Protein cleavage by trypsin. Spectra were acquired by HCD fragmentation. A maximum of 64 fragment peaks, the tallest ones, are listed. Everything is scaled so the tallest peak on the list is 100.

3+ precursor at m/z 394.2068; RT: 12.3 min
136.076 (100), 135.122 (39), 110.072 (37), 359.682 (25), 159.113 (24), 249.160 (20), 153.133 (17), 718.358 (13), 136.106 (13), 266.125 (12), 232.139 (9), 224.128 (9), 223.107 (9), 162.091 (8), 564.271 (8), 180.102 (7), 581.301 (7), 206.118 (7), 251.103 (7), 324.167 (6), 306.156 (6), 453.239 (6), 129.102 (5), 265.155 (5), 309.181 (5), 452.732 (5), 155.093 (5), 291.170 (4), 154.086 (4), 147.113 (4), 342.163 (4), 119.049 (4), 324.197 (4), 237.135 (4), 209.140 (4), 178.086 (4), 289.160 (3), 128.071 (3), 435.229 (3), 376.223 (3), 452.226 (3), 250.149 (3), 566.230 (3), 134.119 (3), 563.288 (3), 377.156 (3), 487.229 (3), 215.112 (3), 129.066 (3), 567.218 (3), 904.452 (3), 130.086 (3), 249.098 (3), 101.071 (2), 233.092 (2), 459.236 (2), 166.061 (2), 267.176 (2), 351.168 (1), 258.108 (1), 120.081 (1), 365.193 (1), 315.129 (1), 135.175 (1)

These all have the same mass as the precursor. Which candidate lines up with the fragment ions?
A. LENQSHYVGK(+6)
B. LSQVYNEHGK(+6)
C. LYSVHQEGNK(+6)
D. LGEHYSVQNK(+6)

Chosen: C (LYSVHQEGNK(+6)).

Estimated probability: 99%
Fragment ions:
101.071  Q immonium
110.072  H immonium
135.122  y(1)-H2O
136.076  Y immonium
136.106  y(1)-NH3
153.133  y(1)
154.086  y(3)-NH3++
209.140  internal VH-CO
223.107  internal YS-CO
233.092  internal YS-H2O
237.135  internal VH
249.160  a(2)
250.149  y(2)-NH3
251.103  internal YS
258.108  internal QE
266.125  internal HQ
267.176  y(2)
306.156  internal SVH-H2O
315.129  internal QEG
324.167  internal SVH
324.197  y(3)
351.168  y(6)-NH3++
359.682  y(6)++
365.193  internal VHQ
435.229  y(4)-H2O
452.226  internal SVHQ
452.732  y(8)++
453.239  y(4)
487.229  internal YSVH
563.288  y(5)-H2O
564.271  y(5)-NH3
581.301  y(5)
718.358  y(6)
904.452  y(8)